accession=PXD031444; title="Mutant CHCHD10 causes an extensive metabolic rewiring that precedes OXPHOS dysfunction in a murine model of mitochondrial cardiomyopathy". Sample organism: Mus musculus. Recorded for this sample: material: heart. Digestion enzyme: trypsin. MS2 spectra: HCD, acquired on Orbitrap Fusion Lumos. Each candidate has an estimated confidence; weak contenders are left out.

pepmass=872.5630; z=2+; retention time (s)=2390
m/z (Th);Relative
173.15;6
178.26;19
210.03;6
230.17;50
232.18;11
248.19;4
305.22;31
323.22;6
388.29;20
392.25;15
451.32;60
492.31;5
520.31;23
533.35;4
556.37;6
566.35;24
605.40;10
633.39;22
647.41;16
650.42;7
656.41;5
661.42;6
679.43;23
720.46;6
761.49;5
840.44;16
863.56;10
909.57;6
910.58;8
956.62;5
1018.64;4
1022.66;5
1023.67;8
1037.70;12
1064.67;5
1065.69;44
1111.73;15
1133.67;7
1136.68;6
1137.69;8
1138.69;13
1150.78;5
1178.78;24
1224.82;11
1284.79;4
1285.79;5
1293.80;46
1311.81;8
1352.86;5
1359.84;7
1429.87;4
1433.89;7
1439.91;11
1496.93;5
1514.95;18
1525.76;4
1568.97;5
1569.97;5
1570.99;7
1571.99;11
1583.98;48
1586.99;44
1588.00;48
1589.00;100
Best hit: [TMTpro]-SQLK[TMTpro]IDK[TMTpro]
Est. probability: 0.99
Chemical formula: C60[13C]21H141N13[15N]6O21
Calculated mass: 1743.1076 Da
Matched intensity: 42%
Cleavages seen: 6 of 6
Source protein: Cytochrome b-c1 complex subunit 2, mitochondrial (Uqcrc2, Q9DB77)
Location: 156-162
Precursor neutral mass: 1743.111 Da
Residues whose order the peaks leave open: none
What each peak is: 451.32 [y1]; 1293.80 [b6]; 1065.69 [b4]; 305.22 [cleaved tag]; 1178.78 [b5]; 566.35 [y2]; 520.31 [b2]; 679.43 [y3]; 633.39 [b3]; 647.41 [b6²⁺]; 392.25 [b1]; 1111.73 [y4]; 1037.70 [a4]; 1224.82 [y5]; 863.56 [prec-H2O²⁺]; 605.40 [a3]; 556.37 [y4²⁺]; 661.42 [y3-H2O]; 492.31 [a2]; 1150.78 [a5]; 533.35 [b4²⁺]